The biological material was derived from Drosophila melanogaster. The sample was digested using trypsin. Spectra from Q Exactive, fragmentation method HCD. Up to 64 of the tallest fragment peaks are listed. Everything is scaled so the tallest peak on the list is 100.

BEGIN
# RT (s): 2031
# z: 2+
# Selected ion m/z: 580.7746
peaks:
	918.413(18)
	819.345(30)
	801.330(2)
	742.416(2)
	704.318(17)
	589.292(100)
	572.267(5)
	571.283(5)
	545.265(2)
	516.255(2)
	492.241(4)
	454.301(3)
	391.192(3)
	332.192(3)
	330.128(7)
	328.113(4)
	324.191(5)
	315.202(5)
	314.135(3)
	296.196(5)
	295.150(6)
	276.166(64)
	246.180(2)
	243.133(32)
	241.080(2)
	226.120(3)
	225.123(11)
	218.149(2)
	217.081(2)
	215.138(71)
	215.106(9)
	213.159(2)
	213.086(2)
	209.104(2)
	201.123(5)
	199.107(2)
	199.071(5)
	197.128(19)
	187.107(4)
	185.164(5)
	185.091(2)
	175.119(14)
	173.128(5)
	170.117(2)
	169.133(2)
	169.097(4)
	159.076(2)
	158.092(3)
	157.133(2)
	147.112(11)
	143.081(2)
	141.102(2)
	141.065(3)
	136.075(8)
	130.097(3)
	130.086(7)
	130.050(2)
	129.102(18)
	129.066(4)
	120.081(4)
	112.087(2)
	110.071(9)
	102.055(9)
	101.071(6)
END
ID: ELVDDPTDTR
P(correct): 99%
Competing matches: none in contention
PTMs: none | Formula: C47H77N13O21 | Theoretical neutral mass: 1159.5357 Da | Intensity explained: 72% | Bonds covered: 9 of 9 | Measured neutral mass: 1159.535 Da | Order taken from the database: none
Ions assigned: y1 = 175.119; y2 = 276.166; y3 = 391.192; y4 = 492.241; y5 = 589.292; y5^2+ = 295.150; y6 = 704.318; y7 = 819.345; y8 = 918.413; y9^2+ = 516.255; b2 = 243.133; y1-17 = 158.092; y5-18 = 571.283; y7-18 = 801.330; b2-18 = 225.123; b3-18 = 324.191; a1 = 102.055; a2 = 215.138; int DP-28 = 185.091; int LV-28 = 185.164; int TD-18 = 199.071; int PT = 199.107; int DP = 213.086; int LV = 213.159; int TD = 217.081; int DPT = 314.135; int DDP = 328.113; int VDD = 330.128; R-17 immonium = 112.087